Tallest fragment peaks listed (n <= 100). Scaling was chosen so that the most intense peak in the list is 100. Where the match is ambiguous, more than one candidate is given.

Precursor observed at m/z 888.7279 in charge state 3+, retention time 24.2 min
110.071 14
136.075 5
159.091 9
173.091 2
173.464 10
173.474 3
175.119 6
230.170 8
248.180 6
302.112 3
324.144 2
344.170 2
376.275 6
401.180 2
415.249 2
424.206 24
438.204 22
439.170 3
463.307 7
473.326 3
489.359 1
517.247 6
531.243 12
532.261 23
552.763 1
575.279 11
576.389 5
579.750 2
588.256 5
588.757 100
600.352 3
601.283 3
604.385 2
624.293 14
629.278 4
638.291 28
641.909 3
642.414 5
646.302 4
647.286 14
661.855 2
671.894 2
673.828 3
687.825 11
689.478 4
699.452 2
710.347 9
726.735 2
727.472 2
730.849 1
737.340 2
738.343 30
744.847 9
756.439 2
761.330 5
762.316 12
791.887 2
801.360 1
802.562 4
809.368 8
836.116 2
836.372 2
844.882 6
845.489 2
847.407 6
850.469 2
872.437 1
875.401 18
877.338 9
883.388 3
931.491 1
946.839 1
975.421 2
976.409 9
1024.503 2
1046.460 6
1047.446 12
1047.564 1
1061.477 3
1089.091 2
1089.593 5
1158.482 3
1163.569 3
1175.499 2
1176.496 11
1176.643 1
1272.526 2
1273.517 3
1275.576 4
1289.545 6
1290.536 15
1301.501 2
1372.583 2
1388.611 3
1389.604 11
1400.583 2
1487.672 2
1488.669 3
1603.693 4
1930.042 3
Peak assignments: 175.119 is y1+, 532.261 is y4+, 647.286 is y5+, 324.144 is y5++, 762.316 is y6+, 877.338 is y7+, 439.170 is y7++, 976.409 is y8+, 1047.446 is y9+, 1290.536 is y11+, 1389.604 is y12+, 1603.693 is y14+, 415.249 is b2+, 575.279 is b3+, 738.343 is b4+, 875.401 is b5+, 438.204 is b5++, 1061.477 is b6+, 531.243 is b6++, 1176.496 is b7+, 588.757 is b7++, 1275.576 is b8+, 638.291 is b8++, 687.825 is b9++, 744.847 is b10++, 809.368 is b11++, 844.882 is b12++, 344.170 is y2-NH3+, 1272.526 is y11-H2O+, 1372.583 is y12-NH3+, 579.750 is b7-H2O++, 836.372 is b12-NH3++, 710.347 is a4+, 847.407 is a5+, 302.112 is internal WD, 401.180 is internal WDV, 110.071 is immonium H, 136.075 is immonium Y, 159.091 is immonium W, 230.170 is tag ion
Proposed peptides:
* [+229.1629]-GQC[+57.0215]YHWDVVNEAVDDN[+0.9840]GNWR	90%
Mods: a TMT 6/10/11-plex tag on the N-terminus, carbamidomethylation on C3 and deamidation on N16 | Elemental formula: C112[13C]4H163N32[15N]O38S | Theoretical neutral mass: 2663.1662 Da | Precursor error: -1.6 ppm | Intensity explained: 68% | Backbone bonds with an ion: 16 of 19 | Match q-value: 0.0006 | Source protein: Beta-xylanase (CTHT_0050050, G0SBF1) | Protein's organism: Chaetomium thermophilum | Observed mass: 2663.162 Da | Residues whose order the peaks leave open: G1-Q2, G17-W19

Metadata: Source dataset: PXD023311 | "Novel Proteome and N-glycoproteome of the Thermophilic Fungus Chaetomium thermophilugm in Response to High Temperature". Taxonomy: Thermochaetoides thermophila. The sample: strain: CGMCC 3.17990; material: mycelium; medium: CCM medium; time: 3 days growth; temperature: 30, 50 and 55 °C mixed in one TMT set; fraction: 7. Protease used: trypsin. Mass spectrometer: Q Exactive Plus. Fragmentation method: HCD.